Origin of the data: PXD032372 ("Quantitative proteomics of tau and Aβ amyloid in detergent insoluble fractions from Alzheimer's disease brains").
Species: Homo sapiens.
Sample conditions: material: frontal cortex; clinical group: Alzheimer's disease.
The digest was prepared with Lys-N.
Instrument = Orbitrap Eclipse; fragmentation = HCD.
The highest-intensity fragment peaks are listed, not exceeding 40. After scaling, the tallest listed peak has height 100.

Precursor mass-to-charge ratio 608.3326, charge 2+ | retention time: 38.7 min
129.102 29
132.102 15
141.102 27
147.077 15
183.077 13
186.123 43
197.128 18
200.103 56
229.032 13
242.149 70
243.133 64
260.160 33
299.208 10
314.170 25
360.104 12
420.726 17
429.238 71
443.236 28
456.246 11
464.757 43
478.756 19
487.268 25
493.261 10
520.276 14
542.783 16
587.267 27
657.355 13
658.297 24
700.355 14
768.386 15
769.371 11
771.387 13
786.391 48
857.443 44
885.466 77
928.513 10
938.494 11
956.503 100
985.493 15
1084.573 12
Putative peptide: (+57.02)-KLKDDEVAQL
Match confidence: low
Also possible: K(+57.02)LKDDEVAQL, very low
Same sequence; the site is what is uncertain.
Protein match: L-lactate dehydrogenase B chain (LDHB, P07195)
Neutral mass: 1214.651 Da
Ions assigned (best match): y1 = 132.102; b1 = 186.123; internal AQ = 200.103; y2-18 = 242.149; y2-17 = 243.133; y2 = 260.160; b2 = 299.208; y3-17 = 314.170; internal DDE = 360.104; b7^2 = 443.236; b8^2 = 478.756; b9^2 = 542.783; b5 = 657.355; b6-18 = 768.386; b6-17 = 769.371; b6 = 786.391; b7 = 885.466; a8 = 928.513; b8-18 = 938.494; b8 = 956.503